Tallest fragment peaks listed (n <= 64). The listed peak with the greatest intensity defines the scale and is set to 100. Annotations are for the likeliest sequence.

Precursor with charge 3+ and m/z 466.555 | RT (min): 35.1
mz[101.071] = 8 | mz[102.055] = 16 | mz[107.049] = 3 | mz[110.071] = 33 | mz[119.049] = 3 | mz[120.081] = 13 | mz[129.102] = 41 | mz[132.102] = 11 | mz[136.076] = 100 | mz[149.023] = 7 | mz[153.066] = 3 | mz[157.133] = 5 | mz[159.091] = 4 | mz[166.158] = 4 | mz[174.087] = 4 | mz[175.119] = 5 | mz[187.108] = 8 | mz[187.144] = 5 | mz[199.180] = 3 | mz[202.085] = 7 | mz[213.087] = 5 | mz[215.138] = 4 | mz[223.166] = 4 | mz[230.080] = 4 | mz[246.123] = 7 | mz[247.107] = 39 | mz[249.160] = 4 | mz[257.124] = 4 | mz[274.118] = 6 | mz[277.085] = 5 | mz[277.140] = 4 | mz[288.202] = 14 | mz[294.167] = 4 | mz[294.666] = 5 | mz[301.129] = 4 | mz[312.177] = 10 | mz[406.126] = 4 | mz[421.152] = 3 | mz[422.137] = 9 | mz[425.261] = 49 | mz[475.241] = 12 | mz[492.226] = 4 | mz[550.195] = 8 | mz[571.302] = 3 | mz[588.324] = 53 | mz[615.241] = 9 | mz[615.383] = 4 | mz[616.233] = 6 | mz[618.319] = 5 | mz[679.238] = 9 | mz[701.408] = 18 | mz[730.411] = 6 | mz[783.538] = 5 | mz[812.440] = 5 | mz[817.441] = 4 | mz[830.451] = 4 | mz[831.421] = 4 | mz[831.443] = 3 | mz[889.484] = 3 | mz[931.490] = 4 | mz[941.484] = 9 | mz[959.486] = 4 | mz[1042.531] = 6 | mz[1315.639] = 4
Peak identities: 132.10 = y1 +I, 288.20 = y2 +R, 425.26 = y3 +H, 588.32 = y4 +Y, 294.67 = y4^2+, 701.41 = y5 +I, 830.45 = y6 +E, 959.49 = y7 +E, 571.30 = y4-NH3, 812.44 = y6-H2O, 941.48 = y7-H2O, 1042.53 = y8-CH4SO, 274.12 = b2-H2O, 421.15 = b3-H2O, 422.14 = b3-NH3, 550.20 = b4-H2O, 679.24 = b5-H2O, 101.07 = a1, 277.09 = M(+15.99)E internal, 294.17 = HR internal, 301.13 = YH internal, 406.13 = M(+15.99)EE internal, 102.06 = immonium E, 110.07 = immonium H, 136.08 = immonium Y
ID: QYM(+15.99)EEIYHRI - 99%
Calculated mass: 1396.6445 Da; Intensity explained: 59%; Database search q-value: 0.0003; Source protein: Squalene synthase (FDFT1, P37268); Residues: 340-349; Organism: Homo sapiens; Neutral mass: 1396.643 Da; Residues whose order the peaks leave open: Q1-M3

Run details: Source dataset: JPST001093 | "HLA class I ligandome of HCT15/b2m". The sample was obtained from Homo sapiens. The analysis was done without digesting the sample with a protease. Which instrument? Q Exactive.